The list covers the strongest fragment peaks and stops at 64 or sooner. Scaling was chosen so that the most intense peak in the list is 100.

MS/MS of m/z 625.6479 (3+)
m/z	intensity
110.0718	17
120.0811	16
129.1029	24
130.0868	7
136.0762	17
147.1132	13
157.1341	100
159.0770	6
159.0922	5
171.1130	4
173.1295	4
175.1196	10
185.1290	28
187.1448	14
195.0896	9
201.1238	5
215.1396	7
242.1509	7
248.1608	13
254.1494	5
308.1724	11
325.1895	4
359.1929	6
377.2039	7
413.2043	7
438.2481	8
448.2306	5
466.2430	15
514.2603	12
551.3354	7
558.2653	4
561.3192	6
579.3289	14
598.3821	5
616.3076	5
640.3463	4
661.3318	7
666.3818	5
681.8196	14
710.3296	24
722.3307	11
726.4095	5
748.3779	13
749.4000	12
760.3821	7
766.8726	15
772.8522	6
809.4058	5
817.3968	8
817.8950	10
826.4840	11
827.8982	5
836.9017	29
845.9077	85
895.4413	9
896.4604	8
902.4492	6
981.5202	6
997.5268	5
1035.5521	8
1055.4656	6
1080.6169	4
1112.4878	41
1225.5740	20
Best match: ALGTIGHIGC[Carbamidomethyl]FSFHETK (99%)
Modifications: carbamidomethylation on C10 | Precursor mass error: +3.9 ppm | Intensity explained: 71% | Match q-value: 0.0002
Peak identities: imm. H at 110.07; imm. F at 120.08; y_1-H2O at 129.10; y_1-NH3 at 130.09; y_1 at 147.11; a_2 at 157.13; internal GT at 159.08; internal LG at 171.11; b_2 at 185.13; internal TI-CO at 187.14; internal GH at 195.09; internal TI at 215.14; b_3 at 242.15; y_2 at 248.16; internal IGH at 308.17; b_4-H2O at 325.19; y_3-H2O at 359.19; y_3 at 377.20; y_4 at 514.26; y_5 at 661.33; y_11++ at 681.82; y_12++ at 710.33; y_13++ at 766.87; y_14++ at 817.40; y_14++ M+1 at 817.90; y_15-H2O++ at 836.90; y_15++ at 845.91; y_7 at 895.44; y_16++ at 902.45; y_8 at 1055.47; y_9 at 1112.49; y_10 at 1225.57

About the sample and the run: The peptides come from proteins digested with trypsin. Instrument and fragmentation method: Orbitrap Fusion Lumos, HCD.